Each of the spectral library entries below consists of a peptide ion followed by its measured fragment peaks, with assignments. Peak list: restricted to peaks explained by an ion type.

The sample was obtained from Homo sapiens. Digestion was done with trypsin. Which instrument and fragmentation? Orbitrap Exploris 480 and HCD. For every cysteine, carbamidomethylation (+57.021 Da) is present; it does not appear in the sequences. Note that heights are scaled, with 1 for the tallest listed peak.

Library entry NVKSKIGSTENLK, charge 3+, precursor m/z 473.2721
> 1077.595:0.062 [y10 M+1]
> 1076.593:0.060 [y10]
> 1058.582:0.064 [y10-H2O]
> 989.560:0.042 [y9]
> 861.466:0.180 [y8]
> 748.382:0.667 [y7]
> 730.372:0.040 [y7-H2O]
> 691.361:0.124 [y6]
> 652.382:0.141 [y12²⁺]
> 604.327:0.099 [y5]
> 602.848:1.000 [y11²⁺]
> 593.843:0.078 [y11-H2O²⁺]
> 579.809:0.116 [b11²⁺]
> 557.339:0.104 [b5]
> 538.800:0.307 [y10²⁺]
> 467.596:0.614 [prec-NH3³⁺]
> 374.240:0.094 [y3]
> 344.229:0.071 [int. KSK]
> 335.716:0.071 [b6²⁺]
> 326.710:0.060 [b6-H2O²⁺]
> 260.197:0.078 [y2]
> 214.118:0.166 [b2]
P(correct): 0.99